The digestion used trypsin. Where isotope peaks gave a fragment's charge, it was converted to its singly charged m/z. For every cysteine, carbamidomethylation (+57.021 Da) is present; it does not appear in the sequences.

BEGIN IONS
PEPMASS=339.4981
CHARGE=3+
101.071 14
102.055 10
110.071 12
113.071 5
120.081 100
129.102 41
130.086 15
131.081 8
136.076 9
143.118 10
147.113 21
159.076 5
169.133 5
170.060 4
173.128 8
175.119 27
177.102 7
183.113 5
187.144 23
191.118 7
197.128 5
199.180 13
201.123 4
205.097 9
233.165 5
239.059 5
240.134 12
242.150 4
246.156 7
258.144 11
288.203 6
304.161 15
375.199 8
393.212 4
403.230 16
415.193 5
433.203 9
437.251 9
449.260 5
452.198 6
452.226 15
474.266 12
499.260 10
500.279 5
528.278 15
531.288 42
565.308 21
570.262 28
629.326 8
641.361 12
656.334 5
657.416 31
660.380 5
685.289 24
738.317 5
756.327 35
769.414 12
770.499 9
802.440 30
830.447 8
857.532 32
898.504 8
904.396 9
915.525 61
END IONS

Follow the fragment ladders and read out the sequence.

The precursor appears at m/z 339.4981 with charge 3+; its neutral mass is 1015.472 Da.

With water plus a proton (19.018) as the starting point, the y ladder from the C-terminus reads:
y1 175.119: +156.101 = R
y2 304.161: +129.042 = E
y3 433.203: +129.042 = E
y4 570.262: +137.059 = H
y5 685.289: +115.027 = D
y6 756.327: +71.038 = A
Subtract the last y ion from the whole peptide (MH+): 260.15 = a gap, perhaps F + L/I

What the steps support is [260.15 Da]ADHEER; they leave the rest open.

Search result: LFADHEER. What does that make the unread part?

The gap of 260.15 is LF, calculated 260.152.
Peptide mass: 1015.472 Da (calculated).

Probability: 99%
Marked peaks:
immonium F	120.081
y6	756.327
y4	570.262
y1	175.119
y5	685.289
y2	304.161
immonium H	110.071
immonium E	102.055
y3	433.203
y7²⁺	452.198
a2	233.165
y3-H2O	415.193
y6-H2O	738.317